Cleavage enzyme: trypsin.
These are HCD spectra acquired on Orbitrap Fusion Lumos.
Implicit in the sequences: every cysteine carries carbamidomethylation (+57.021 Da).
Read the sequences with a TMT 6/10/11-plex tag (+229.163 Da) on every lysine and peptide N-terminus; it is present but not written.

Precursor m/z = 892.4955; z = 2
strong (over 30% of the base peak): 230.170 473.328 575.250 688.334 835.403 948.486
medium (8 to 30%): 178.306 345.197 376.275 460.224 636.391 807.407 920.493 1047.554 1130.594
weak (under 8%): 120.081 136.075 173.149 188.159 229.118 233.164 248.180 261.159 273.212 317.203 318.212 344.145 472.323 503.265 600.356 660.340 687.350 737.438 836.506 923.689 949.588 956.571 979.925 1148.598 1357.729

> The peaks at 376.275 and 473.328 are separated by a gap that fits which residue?
Spacing 97.053 -> proline (P), residue mass 97.053.

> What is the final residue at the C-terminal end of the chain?
Lysine (K).

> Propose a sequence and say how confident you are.
DDDIFIVTYPK, probability 99%

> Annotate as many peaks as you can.
b3 575.250
y2 473.328
b5 835.403
intact tag 230.170
b4 688.334
b6 948.486
y1 376.275
b2 460.224
b7 1047.554
b8-H2O 1130.594
a5 807.407
a6 920.493
b1 345.197
y3 636.391
internal-IF 261.159
y5 836.506
a4 660.340
y4 737.438
b8 1148.598
internal-IF-CO 233.164
imm. Y 136.075
a1 317.203
y6 949.588
internal-DI 229.118
imm. F 120.081
internal-DDI 344.145

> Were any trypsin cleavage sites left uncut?
None present.